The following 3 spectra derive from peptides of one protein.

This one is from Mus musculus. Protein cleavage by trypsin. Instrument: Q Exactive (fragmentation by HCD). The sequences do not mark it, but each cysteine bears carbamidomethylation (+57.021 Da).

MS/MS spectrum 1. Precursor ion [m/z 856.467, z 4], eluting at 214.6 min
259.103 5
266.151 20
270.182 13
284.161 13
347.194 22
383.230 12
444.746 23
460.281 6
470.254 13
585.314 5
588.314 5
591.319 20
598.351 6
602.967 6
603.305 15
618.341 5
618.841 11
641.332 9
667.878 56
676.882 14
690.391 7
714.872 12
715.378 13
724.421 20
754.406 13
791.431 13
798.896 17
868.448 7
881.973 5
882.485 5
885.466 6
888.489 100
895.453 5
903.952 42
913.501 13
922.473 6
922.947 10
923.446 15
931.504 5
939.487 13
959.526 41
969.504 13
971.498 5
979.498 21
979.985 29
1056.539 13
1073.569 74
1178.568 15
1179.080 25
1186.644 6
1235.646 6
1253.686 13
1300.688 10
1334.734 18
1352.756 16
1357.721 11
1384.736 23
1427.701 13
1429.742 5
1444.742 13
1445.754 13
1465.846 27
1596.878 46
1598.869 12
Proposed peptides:
1. VIGVENLRVVDASIMPSVVSGNLNAPTVMIAEK	99%
Fragment assignments:
mz,ion
888.489,y8
1073.569,y10
667.878,b13-18^2
1596.878,b15
959.526,y9
1465.846,b14
444.746,y8^2
347.194,y3
979.498,y19^2
266.151,internal-PSV-18
724.421,b14-18^2
591.319,y5
1334.734,b13-18
1352.756,b13
676.882,b13^2
791.431,y7
1427.701,y14-17
1056.539,y10-17
1445.754,y14 isotope
284.161,internal-PSV
1444.742,y14
270.182,b3
383.230,internal-PSVV
1357.721,y13
1300.688,y12
690.391,y6
460.281,y4
1186.644,y11
585.314,y11-17^2
881.973,b17-18^2
882.485,b17-17^2
259.103,internal-SGN
931.504,b18-18^2

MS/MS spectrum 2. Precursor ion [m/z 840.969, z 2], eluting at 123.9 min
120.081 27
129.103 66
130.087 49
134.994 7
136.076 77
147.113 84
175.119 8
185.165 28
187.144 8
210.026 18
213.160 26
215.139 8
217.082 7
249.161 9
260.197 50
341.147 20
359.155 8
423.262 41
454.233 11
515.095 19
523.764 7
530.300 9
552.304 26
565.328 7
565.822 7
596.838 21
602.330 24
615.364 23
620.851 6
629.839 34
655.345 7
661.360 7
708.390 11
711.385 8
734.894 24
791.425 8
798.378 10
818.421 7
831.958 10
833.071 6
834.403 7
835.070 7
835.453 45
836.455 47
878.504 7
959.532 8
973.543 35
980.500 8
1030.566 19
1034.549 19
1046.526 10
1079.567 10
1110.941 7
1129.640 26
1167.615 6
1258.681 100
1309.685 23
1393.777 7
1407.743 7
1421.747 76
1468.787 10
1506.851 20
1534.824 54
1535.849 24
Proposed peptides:
1. VLFEGTRAVGVEYIK	99%
Fragment assignments:
mz,ion
1258.681,b12
147.113,y1
136.076,imm Y
1421.747,b13
129.103,y1-18
1534.824,b14
260.197,y2
130.087,y1-17
423.262,y3
973.543,b9
629.839,b12^2
185.165,a2
120.081,imm F
213.160,b2
1129.640,b11
552.304,y4
734.894,y13^2
596.838,y11^2
1030.566,b10
708.390,y6
1468.787,y13
831.958,parent-18^2
711.385,b13^2
565.328,b11^2
661.360,y12^2
878.504,y8

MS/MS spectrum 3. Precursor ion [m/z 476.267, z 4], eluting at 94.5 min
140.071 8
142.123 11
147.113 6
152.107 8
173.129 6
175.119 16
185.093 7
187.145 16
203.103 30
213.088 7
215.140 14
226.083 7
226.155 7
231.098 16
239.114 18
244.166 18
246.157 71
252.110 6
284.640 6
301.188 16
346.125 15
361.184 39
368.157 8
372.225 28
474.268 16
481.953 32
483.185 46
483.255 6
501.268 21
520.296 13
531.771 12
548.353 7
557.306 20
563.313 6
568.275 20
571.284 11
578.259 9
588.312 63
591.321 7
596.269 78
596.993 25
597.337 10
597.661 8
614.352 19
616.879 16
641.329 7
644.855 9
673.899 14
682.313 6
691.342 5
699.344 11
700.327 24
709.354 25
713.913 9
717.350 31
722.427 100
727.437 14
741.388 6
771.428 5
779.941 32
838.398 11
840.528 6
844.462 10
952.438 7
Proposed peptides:
1. LTEDPNHRVLLLEAGPK	99%
Fragment assignments:
mz,ion
722.427,y13^2
588.312,b10^2
481.953,y13^3
779.941,y14^2
203.103,internal-TE-28
372.225,y4
596.993,y16^3
501.268,y5
614.352,y6
244.166,y2
301.188,y3
616.879,y11^2
187.145,a2
231.098,internal-TE
346.125,internal-TED
215.140,b2
727.437,y7
673.899,y12^2
520.296,y14^3
531.771,b9^2
844.462,y15^2
644.855,b11^2
713.913,y13-17^2
226.155,y2-18
548.353,y10^2
213.088,internal-DP
185.093,internal-DP-28
483.255,y5-18
840.528,y8
252.110,internal-NH
563.313,y15^3
147.113,y1
771.428,y14-17^2
Probable second peptide in the scan: THEDILENLDAR, charge 3, m/z 475.90; its peaks: y1 175.119, b2 239.114, y2 246.157, y3 361.184, b3 368.157, y4 474.268, b4 483.185, b5 596.269, b6 709.354, y6 717.350, b7 838.398, b8 952.438

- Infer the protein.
  Choline dehydrogenase, mitochondrial (Chdh, Q8BJ64).

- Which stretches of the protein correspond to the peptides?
  LTEDPNHRVLLLEAGPK (61-77), VLFEGTRAVGVEYIK (267-281), VIGVENLRVVDASIMPSVVSGNLNAPTVMIAEK (536-568).

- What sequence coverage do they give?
  11% of the sequence (65 out of 596 residues).